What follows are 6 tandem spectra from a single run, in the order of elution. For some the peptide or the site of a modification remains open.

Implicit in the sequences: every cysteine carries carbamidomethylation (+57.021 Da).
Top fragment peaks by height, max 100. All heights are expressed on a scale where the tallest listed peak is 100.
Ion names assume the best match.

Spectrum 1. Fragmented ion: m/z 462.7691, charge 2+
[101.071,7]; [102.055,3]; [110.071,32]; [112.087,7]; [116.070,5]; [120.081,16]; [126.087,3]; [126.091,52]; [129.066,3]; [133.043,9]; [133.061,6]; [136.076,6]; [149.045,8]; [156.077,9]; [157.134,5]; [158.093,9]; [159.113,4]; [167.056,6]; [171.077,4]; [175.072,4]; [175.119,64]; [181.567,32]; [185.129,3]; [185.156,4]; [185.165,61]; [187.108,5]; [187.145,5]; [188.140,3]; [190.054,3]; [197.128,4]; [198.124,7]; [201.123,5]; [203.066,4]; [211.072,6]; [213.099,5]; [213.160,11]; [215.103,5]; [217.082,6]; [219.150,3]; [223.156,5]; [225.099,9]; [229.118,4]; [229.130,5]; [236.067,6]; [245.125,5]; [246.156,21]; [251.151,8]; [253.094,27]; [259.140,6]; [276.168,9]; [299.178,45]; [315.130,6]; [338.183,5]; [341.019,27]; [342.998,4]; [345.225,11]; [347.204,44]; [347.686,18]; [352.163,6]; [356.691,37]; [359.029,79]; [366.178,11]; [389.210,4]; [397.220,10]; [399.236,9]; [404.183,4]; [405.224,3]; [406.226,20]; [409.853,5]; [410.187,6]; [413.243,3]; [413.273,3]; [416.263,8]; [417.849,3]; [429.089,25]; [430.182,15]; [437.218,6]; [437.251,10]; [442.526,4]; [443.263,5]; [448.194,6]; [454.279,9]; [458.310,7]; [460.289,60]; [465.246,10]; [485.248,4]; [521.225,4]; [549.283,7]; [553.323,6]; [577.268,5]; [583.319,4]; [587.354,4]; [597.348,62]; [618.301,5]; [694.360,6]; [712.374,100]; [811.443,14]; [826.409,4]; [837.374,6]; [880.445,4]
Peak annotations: 110.071 H immonium | 112.087 R-NH3 immonium | 157.134 int(IA-CO) | 158.093 y1-NH3 | 175.119 y1 | 185.129 int(IA) | 185.165 a2 | 187.108 int(VD-CO) | 213.160 b2 | 215.103 int(VD) | 223.156 int(HI-CO) | 225.099 int(DH-CO) | 251.151 int(HI) | 253.094 int(DH) | 259.140 y2-NH3 | 276.168 y2 | 299.178 y5++ | 347.204 y3 | 347.686 y6-H2O++ | 352.163 int(VDH) | 356.691 y6++ | 366.178 int(DHI) | 397.220 y7-H2O++ | 406.226 y7++ | 437.218 int(DHIA) | 437.251 a4 | 443.263 y4-NH3 | 460.289 y4 | 465.246 b4 | 597.348 y5 | 694.360 y6-H2O | 712.374 y6 | 811.443 y7
Best hit: LVDHIATR
Match confidence: 90%

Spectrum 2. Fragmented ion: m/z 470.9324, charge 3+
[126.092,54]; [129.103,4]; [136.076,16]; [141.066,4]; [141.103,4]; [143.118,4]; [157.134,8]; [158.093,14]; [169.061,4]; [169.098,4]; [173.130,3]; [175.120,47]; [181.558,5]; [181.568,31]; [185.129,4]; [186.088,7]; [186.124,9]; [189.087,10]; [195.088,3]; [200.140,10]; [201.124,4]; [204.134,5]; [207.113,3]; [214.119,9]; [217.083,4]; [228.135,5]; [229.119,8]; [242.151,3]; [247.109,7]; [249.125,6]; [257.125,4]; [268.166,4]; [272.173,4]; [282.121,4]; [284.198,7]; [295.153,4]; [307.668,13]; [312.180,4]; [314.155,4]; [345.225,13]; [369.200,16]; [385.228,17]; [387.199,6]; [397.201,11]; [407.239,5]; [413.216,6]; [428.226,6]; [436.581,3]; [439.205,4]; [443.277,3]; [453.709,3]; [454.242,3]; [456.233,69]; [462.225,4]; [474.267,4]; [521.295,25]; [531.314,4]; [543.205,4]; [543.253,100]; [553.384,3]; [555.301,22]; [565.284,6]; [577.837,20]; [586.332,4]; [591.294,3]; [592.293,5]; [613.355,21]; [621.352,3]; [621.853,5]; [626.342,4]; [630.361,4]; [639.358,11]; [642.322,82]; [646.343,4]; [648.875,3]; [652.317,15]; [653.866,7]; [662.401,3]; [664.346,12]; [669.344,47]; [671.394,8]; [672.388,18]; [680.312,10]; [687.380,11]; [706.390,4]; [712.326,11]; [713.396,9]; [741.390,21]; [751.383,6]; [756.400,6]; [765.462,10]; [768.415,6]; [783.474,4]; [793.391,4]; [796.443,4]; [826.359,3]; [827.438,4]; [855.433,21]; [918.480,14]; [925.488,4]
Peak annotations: 126.092 K(ac)-NH3 immonium | 143.118 K(ac) immonium | 158.093 a2 | 169.061 b2-NH3 | 175.120 y1 | 186.088 b2 | 257.125 b3 | 272.173 y2 | 407.239 y6++ | 521.295 y8++ | 577.837 y9++ | 613.355 y10++ | 626.342 y5-NH3 | 648.875 y11++ | 796.443 y6-NH3 | 925.488 y7-NH3
Best hit: NAAIVEK(+42.01)NTRPR
Match confidence: 95%

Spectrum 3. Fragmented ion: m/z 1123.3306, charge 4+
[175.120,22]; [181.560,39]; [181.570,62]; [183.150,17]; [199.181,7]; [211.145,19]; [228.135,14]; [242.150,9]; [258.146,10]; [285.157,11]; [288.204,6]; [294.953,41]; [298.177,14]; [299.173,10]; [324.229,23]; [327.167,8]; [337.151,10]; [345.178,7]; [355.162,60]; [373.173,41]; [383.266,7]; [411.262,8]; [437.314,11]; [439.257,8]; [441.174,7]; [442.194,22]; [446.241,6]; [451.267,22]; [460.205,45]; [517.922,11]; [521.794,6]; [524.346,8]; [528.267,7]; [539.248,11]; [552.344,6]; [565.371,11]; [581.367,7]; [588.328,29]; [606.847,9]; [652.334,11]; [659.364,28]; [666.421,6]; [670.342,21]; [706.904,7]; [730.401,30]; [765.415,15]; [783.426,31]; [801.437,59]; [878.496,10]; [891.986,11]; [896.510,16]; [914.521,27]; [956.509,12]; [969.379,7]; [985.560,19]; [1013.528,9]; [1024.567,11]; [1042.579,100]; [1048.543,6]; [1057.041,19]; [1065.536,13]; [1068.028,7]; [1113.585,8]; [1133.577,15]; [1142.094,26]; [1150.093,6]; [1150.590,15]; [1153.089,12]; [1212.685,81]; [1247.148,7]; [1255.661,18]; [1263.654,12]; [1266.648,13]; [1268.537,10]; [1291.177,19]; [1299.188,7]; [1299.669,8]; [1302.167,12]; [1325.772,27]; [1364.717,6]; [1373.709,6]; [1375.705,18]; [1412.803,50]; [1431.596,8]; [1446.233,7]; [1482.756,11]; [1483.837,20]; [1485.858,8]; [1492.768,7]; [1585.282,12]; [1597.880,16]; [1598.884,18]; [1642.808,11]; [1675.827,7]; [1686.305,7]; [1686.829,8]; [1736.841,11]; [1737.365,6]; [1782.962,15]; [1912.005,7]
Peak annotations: nothing assigned
Best hit: no reliable match

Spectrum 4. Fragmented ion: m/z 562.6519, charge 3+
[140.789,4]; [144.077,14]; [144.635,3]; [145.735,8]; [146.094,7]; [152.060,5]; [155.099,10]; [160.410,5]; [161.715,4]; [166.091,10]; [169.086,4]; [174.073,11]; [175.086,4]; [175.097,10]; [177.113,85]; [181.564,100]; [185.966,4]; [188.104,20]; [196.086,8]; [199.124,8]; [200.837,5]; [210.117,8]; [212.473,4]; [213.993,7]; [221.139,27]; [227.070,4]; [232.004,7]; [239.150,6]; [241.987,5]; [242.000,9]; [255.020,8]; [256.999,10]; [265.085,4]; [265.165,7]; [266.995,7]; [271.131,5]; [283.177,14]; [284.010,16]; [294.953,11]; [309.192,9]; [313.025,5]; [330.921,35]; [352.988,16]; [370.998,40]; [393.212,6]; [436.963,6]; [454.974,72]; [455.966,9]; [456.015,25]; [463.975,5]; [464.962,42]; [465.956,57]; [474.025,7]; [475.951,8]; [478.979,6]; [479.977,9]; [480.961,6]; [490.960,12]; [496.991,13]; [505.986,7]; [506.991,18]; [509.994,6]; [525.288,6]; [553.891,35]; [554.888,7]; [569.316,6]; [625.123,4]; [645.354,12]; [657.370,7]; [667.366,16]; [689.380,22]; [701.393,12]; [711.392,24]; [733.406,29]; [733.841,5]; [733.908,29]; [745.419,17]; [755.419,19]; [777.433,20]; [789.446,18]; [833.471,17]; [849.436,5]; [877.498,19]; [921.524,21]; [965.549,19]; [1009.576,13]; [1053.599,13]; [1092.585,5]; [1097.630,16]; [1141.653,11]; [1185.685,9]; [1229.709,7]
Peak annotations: nothing assigned
Best hit: none found

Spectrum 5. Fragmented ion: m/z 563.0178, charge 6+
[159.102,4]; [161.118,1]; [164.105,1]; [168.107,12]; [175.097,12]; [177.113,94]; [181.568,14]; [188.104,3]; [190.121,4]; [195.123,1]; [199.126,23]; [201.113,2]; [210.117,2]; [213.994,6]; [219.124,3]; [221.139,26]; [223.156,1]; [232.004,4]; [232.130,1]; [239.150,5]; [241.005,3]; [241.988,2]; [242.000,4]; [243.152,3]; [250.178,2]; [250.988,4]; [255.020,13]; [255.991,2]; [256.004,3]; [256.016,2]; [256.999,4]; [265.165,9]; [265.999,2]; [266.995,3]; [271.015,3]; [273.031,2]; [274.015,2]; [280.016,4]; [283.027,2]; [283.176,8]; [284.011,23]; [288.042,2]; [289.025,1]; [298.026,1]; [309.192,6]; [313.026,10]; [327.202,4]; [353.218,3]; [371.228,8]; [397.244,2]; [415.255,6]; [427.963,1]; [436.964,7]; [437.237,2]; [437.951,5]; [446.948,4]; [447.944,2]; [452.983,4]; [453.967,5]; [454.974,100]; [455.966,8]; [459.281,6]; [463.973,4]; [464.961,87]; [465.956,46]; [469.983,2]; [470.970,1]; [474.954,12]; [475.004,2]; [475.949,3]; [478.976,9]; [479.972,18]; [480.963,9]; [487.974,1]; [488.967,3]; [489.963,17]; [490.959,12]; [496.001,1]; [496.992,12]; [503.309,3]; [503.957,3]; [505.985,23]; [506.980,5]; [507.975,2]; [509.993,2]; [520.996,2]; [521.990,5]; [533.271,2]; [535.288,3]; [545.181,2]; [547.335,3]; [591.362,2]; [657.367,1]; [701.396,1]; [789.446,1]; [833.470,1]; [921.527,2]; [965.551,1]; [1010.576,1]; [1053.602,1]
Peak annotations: nothing assigned
Best hit: unknown

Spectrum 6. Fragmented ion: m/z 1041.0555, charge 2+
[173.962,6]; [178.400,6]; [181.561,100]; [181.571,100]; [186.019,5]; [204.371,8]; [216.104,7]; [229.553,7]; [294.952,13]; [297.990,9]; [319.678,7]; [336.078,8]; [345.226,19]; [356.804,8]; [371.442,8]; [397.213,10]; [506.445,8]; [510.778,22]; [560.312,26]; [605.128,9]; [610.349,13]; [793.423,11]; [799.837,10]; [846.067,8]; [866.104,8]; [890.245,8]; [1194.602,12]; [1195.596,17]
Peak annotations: nothing assigned
Best hit: none found

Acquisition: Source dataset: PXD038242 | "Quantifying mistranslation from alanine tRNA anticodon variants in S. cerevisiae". The sample is from Saccharomyces cerevisiae. The enzyme used for digestion was trypsin. Run on Orbitrap Eclipse, fragmented with HCD.